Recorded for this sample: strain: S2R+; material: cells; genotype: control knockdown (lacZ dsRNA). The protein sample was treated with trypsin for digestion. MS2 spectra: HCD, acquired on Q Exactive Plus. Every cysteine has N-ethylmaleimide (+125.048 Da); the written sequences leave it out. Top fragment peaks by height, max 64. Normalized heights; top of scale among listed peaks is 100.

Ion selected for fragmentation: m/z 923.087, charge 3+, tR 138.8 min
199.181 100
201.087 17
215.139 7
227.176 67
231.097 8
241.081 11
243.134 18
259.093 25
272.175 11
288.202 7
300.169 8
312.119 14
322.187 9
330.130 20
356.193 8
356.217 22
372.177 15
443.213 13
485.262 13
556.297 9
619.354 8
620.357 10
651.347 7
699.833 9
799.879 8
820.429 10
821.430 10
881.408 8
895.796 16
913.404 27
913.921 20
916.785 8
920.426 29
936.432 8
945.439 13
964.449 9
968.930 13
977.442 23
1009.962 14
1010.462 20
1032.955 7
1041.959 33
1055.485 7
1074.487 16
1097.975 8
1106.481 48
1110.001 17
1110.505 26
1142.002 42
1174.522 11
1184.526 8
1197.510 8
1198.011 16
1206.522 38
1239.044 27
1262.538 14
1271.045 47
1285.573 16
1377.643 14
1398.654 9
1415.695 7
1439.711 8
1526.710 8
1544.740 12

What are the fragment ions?
y5	651.347
y8 +QM[+15.9949]E	1055.485
y9 +E	1184.526
y10 +T	1285.573
y11 +L	1398.654
y11 2+	699.833
y12 +Q	1526.710
y14 2+ +CA	913.404
y15 2+ +Q	977.442
y16 2+ +E	1041.959
y17 2+ +E	1106.481
y18 2+ +A	1142.002
y19 2+ +E	1206.522
y20 2+ +E	1271.045
b2 +LL	227.176
b3 +E	356.217
b4 +E	485.262
b5 +A	556.297
y14-CH4SO 2+	881.408
y15-CH4SO 2+	945.439
y15-NH3 2+	968.930
y16-CH4SO 2+	1009.962
y16-H2O 2+	1032.955
y17-CH4SO 2+	1074.487
y17-NH3 2+	1097.975
y18-CH4SO 2+	1110.001
y19-CH4SO 2+	1174.522
y19-H2O 2+	1197.510
y19-NH3 2+	1198.011
y20-CH4SO 2+	1239.044
y20-NH3 2+	1262.538
a2	199.181
int(EA)	201.087
int(LT)	215.139
int(TE)	231.097
int(EE-H2O)	241.081
int(LE)	243.134
int(EE)	259.093
int(EEA-H2O)	312.119
int(EEA)	330.130
int(LEE)	372.177
int(LEEA)	443.213
y16-CH4SO 2+ iso1	1010.462
y18-CH4SO 2+ iso1	1110.505

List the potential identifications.
LLEEAEEQCAQLTEQM[+15.9949]ETM[+15.9949]KQK
Posterior probability: 99%

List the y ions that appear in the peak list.
y5, y8, y9, y10, y11, y12, y14, y15, y16, y17, y18, y19 and y20.

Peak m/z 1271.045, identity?
At m/z 1271.045: y20 2+, corresponding to the last 20 residues (EEAEEQCAQLTEQMETMKQK), charge 2+.

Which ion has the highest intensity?
Identity of m/z 199.181: a2 - the first 2 residues (LL), charge 1+, minus CO.